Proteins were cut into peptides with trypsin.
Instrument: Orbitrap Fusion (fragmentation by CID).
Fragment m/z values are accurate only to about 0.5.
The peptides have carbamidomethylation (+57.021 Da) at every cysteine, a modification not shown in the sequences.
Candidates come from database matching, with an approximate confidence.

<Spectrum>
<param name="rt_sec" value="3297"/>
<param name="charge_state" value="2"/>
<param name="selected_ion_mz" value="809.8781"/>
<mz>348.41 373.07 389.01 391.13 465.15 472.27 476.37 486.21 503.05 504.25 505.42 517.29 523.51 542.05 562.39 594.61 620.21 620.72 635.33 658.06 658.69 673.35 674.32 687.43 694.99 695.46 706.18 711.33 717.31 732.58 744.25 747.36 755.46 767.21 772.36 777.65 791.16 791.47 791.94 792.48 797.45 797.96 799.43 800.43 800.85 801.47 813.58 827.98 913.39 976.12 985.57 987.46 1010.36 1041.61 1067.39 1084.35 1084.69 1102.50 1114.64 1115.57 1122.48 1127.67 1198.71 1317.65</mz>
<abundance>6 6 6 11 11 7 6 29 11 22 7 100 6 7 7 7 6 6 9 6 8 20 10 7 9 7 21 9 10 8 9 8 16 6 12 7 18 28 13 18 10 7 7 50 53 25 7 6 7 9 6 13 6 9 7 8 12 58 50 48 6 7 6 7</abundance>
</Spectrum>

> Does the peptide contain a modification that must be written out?
None to report.

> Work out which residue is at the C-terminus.
Residue: lysine (K).

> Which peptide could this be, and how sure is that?
ETAMAQGEGAGVPLCK
P(correct): 99%

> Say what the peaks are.
| m/z | ion |
|---|---|
| 517.29 | y4 |
| 673.35 | y6 +GV |
| 987.46 | y10 |
| 1115.57 | y11 +Q |
| 1317.65 | y13 +MA |
| 694.99 | y14++ +A |
| 504.25 | b5 |
| 1102.50 | b12 |
| 913.39 | y9-NH3 |
| 486.21 | b5-H2O |
| 476.37 | a5 |
| 800.85 | precursor-H2O++ |
| 505.42 | b5 isotope |
| 674.32 | y6 isotope |

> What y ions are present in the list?
y4, y6, y10, y11, y13 and y14.

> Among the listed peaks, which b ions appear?
b5 and b12.